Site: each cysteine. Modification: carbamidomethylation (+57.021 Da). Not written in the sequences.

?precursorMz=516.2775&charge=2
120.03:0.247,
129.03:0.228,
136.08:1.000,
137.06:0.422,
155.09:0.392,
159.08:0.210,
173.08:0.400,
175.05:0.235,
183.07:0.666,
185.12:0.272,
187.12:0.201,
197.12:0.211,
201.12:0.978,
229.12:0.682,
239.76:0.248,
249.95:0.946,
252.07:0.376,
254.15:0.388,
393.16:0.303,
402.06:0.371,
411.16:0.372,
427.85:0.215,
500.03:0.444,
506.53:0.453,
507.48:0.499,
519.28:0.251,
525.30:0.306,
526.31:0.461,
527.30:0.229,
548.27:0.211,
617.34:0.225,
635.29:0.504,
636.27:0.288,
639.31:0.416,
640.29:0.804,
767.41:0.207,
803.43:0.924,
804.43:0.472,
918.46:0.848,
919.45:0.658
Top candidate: LDYDATVVK(+8)
P(correct): 0.99
Could also be: nothing close
Calculated mass: 1030.5426 Da
Backbone bonds with an ion: 6 of 8
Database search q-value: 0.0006
Neutral mass: 1030.540 Da
Peaks accounted for:
120.03:0.247 <unassigned>,
129.03:0.228 <unassigned>,
136.08:1.000 <Imm-Y>,
137.06:0.422 <unassigned>,
155.09:0.392 <y1+>,
159.08:0.210 <unassigned>,
173.08:0.400 <unassigned>,
175.05:0.235 <unassigned>,
183.07:0.666 <unassigned>,
185.12:0.272 <unassigned>,
187.12:0.201 <unassigned>,
197.12:0.211 <unassigned>,
201.12:0.978 <a2+>,
229.12:0.682 <b2+>,
239.76:0.248 <unassigned>,
249.95:0.946 <unassigned>,
252.07:0.376 <unassigned>,
254.15:0.388 <y2+>,
393.16:0.303 <unassigned>,
402.06:0.371 <unassigned>,
411.16:0.372 <unassigned>,
427.85:0.215 <unassigned>,
500.03:0.444 <unassigned>,
506.53:0.453 <unassigned>,
507.48:0.499 <precursor-H2O++>,
519.28:0.251 <unassigned>,
525.30:0.306 <y5+>,
526.31:0.461 <unassigned>,
527.30:0.229 <unassigned>,
548.27:0.211 <unassigned>,
617.34:0.225 <unassigned>,
635.29:0.504 <unassigned>,
636.27:0.288 <unassigned>,
639.31:0.416 <unassigned>,
640.29:0.804 <y6+>,
767.41:0.207 <unassigned>,
803.43:0.924 <y7+>,
804.43:0.472 <y7+ isotope>,
918.46:0.848 <y8+>,
919.45:0.658 <unassigned>

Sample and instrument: The sample material stems from Saccharomyces cerevisiae. The study asks whether the conserved aspartic protease Ddi1 helps repair DNA-protein crosslinks in budding yeast. Chromatin from yeast lacking WSS1 and DDI1, complemented with either wild-type DDI1 or the protease-dead ddi1-D220A and treated with hydroxyurea, was compared by SILAC proteomics. Sample conditions: material: chromatin fraction. Peptides were produced with trypsin as the protease. The spectra come from Orbitrap Fusion, and fragmentation was by HCD. Fragments were measured at unit resolution, so match them within 0.5 m/z.